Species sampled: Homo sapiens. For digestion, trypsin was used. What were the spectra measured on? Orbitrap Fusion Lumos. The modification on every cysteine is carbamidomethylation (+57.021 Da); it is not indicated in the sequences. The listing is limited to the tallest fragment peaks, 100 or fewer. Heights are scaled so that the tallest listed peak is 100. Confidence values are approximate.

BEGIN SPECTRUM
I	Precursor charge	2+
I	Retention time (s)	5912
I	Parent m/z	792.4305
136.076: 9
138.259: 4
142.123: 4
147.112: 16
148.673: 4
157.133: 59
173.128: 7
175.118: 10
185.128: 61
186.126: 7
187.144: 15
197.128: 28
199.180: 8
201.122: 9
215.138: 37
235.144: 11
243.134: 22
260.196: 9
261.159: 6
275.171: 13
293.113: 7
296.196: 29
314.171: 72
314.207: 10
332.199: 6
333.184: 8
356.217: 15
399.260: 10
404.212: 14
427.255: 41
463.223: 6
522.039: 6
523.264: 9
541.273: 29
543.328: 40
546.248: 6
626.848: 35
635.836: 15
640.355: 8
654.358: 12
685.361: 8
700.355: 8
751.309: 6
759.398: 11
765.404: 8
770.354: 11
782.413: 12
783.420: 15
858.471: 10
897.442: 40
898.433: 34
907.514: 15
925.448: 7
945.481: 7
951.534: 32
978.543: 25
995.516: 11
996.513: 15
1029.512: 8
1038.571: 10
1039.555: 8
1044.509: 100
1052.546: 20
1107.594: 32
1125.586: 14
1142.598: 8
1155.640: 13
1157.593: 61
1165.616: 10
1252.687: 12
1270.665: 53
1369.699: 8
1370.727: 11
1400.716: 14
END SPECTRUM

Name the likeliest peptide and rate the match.
ITVYEALNHPWLK (99%)

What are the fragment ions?
147.11 = y1 | 260.20 = y2 | 543.33 = y4 | 907.51 = y7 | 978.54 = y8 | 1107.59 = y9 | 1270.67 = y10 | 635.84 = y10++ | 685.36 = y11++ | 215.14 = b2 | 314.21 = b3 | 197.13 = b2-H2O | 296.20 = b3-H2O | 187.14 = a2 | 783.42 = precursor-H2O++ | 314.17 = internal EAL | 136.08 = Imm-Y

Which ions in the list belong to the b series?
b2 and b3.

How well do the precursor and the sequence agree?
Computed m/z 792.4327, giving -2.7 ppm error.

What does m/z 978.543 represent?
m/z 978.543 is labelled y8, which refers to the last 8 residues (ALNHPWLK), charge 1+.